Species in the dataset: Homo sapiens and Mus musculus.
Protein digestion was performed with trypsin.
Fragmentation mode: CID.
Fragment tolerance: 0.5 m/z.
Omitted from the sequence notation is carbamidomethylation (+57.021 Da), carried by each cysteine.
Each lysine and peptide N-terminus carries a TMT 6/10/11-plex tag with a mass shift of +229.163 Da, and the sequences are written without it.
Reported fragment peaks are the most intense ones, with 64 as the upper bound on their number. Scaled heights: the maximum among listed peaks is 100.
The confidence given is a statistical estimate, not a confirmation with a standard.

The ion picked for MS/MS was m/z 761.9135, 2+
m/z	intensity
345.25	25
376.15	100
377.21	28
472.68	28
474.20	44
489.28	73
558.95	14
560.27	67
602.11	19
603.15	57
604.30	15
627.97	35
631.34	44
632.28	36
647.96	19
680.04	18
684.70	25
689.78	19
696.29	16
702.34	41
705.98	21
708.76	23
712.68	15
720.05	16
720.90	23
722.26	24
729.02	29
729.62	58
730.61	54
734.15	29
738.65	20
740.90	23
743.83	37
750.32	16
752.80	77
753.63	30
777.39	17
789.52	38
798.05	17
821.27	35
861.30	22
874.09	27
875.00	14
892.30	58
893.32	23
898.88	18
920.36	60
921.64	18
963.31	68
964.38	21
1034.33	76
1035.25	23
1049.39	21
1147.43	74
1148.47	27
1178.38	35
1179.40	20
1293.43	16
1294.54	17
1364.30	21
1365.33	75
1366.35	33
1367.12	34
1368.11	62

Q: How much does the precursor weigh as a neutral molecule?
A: That works out to 1521.812 Da: (m/z − 1.00728) × 2.

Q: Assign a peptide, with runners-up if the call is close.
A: DEEMSAAAIK (confidence 0.99)

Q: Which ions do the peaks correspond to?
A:
y1+	376.15
y1+ 13C	377.21
b2+	474.20
y2+	489.28
y3+	560.27
b3+	603.15
b3+ 13C	604.30
y4+	631.34
y5+	702.34
b4+	734.15
prec-H2O++	752.80
y6+	789.52
b5+	821.27
b6+	892.30
b6+ 13C	893.32
y7+	920.36
b7+	963.31
b7+ 13C	964.38
b8+	1034.33
b8+ 13C	1035.25
y8+	1049.39
b9+	1147.43
b9+ 13C	1148.47
y9+	1178.38
y9+ 13C	1179.40

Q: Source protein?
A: Rho-associated protein kinase 2 (Rock2, P70336, Mus musculus), residues 1008 to 1017.

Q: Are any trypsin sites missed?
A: Missed cleavages: none.

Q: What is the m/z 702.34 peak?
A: Peak m/z 702.34 -> y5+: the last 5 residues (AAAIK), charge 1+.